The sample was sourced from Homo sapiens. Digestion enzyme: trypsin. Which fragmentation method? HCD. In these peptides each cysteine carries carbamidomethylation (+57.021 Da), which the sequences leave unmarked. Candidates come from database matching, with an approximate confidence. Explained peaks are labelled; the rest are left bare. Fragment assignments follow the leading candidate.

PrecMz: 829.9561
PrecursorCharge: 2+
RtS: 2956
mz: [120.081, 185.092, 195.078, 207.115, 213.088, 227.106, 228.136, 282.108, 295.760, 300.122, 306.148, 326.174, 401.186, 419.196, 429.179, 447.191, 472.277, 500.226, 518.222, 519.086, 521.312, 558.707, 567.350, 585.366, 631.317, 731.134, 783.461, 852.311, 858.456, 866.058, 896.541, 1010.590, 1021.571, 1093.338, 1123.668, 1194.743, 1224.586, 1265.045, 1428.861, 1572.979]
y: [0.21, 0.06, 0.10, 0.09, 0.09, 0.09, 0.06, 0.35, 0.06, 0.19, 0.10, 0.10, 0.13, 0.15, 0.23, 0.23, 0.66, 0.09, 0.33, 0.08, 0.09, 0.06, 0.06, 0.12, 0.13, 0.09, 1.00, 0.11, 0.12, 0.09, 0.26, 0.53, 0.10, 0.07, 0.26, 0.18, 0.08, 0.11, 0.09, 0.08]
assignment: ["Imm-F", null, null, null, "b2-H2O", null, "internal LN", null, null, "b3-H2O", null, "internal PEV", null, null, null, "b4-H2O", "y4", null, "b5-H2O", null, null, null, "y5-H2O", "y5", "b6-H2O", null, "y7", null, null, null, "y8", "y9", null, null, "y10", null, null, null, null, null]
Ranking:
* (+42.01)-TSSFALNLPTLPEVK: probable
Explained intensity: 60% | Protein's organism: Homo sapiens | Precursor neutral mass: 1657.898 Da | Order not shown by the fragments: T1-A5, P9-T10, P12-K15